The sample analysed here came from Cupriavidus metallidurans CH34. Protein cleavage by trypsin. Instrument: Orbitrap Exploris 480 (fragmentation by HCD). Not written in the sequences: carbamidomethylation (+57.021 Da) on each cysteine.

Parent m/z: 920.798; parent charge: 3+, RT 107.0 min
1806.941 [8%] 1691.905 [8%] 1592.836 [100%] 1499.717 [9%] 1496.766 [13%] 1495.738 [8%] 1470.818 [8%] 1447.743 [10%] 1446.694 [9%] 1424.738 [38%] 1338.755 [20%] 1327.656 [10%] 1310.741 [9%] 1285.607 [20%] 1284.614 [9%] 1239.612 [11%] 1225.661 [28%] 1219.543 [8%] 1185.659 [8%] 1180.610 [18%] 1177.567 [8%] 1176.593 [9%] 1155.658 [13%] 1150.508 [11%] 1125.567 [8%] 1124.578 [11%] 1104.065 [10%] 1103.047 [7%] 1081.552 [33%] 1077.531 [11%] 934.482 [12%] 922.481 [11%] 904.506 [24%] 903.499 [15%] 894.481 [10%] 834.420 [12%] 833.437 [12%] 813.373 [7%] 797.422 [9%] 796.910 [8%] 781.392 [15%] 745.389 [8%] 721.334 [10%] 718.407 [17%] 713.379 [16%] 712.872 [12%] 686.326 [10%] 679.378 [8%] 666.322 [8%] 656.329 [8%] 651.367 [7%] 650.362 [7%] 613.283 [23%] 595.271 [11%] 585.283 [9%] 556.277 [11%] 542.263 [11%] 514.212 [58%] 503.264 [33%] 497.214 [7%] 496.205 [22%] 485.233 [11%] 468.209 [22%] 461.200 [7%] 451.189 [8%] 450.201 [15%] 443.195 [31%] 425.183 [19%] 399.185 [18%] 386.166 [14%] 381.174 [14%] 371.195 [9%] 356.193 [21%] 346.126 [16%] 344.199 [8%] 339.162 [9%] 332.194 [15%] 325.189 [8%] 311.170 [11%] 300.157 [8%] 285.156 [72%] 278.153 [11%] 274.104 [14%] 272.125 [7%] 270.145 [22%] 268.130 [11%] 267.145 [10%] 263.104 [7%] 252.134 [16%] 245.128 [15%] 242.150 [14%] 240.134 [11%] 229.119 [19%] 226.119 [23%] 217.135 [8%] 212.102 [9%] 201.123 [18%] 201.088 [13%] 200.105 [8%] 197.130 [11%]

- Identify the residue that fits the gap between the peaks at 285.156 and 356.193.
  The gap equals 71.037 and corresponds to alanine (A), which has a residue mass of 71.037.

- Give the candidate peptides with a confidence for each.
  NAVAEAPATEDVPAPFVFTDSAADKVK
Conf.: 0.99
Next best: none

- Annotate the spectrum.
  718.407	y7
833.437	y8
934.482	y9
1081.552	y10
1180.610	y11
1424.738	y13
712.872	y13 2+
1592.836	y15
796.910	y15 2+
1691.905	y16
1806.941	y17
1103.047	y21 2+
285.156	b3
356.193	b4
485.233	b5
556.277	b6
267.145	b3-H2O
268.130	b3-NH3
339.162	b4-NH3
468.209	b5-NH3
240.134	internal-APA
242.150	internal-AVA
252.134	internal-PAT-H2O
270.145	internal-PAT
272.125	internal-AEA
274.104	internal-DSA
300.157	internal-VAE
344.199	internal-PFV
346.126	internal-TED
371.195	internal-AVAE
399.185	internal-PATE
514.212	internal-PATED
613.283	internal-PATEDV
713.379	y13 2+ 13C

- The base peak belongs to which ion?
  mz=1592.836; ion=y15; description=the last 15 residues (PAPFVFTDSAADKVK), charge 1+

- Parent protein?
  Putative iron-sulfur cluster insertion protein ErpA (erpA, Q1LRC6), residues 2 to 28.

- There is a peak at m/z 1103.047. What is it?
  Ion y21 2+ is the peak at m/z 1103.047: the last 21 residues (PATEDVPAPFVFTDSAADKVK), charge 2+.